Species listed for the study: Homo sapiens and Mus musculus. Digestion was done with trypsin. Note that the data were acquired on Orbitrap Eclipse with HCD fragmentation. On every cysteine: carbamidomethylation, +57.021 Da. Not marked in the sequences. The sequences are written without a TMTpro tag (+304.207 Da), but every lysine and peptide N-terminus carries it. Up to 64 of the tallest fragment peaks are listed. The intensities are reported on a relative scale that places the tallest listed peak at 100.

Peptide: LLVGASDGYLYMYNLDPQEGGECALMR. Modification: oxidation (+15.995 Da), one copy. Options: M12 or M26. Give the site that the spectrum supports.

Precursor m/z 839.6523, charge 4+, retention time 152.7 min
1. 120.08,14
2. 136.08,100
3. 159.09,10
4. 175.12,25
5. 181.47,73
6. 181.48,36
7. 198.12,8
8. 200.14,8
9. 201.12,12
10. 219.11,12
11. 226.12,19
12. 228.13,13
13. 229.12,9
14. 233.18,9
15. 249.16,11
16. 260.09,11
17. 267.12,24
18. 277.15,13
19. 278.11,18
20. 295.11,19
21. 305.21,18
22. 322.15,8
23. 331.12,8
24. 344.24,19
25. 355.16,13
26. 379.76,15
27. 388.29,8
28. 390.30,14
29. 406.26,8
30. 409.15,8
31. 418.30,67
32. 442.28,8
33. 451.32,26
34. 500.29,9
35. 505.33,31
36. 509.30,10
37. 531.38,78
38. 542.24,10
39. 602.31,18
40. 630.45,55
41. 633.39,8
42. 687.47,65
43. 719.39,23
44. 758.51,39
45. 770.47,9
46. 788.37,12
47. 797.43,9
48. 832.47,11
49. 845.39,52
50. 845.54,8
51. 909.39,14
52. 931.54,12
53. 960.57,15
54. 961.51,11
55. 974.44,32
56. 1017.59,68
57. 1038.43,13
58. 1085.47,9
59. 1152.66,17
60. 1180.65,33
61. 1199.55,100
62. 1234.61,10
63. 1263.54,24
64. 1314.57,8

A modification at M26 accounts for y8 at 909.39, y9 at 1038.43 and y11 at 1263.54, whereas one at M12 does not. The answer is M26, corresponding to LLVGASDGYLYMYNLDPQEGGECALM[+15.9949]R.

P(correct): 99%
Peak annotations: 175.12 y1, 322.15 y2, 909.39 y8, 1038.43 y9, 1263.54 y11, 418.30 b1, 531.38 b2, 630.45 b3, 687.47 b4, 758.51 b5, 845.54 b6, 960.57 b7, 1017.59 b8, 1180.65 b9, 442.28 y4-CH4SO, 602.31 y5-CH4SO, 788.37 y7-CH4SO, 845.39 y8-CH4SO, 974.44 y9-CH4SO, 1199.55 y11-CH4SO, 1314.57 y12-CH4SO, 390.30 a1, 1152.66 a9, 198.12 internal PQ-CO, 200.14 internal NL-CO, 201.12 internal LD-CO, 226.12 internal PQ, 228.13 internal NL, 229.12 internal LD, 249.16 internal YL-CO, 260.09 internal SDG, 267.12 internal YM-CO, 277.15 internal YL, 278.11 internal YN, 295.11 internal YM, 331.12 internal GASD, 355.16 internal PQE, 409.15 internal MYN, 136.08 Imm-Y, 305.21 cleaved tag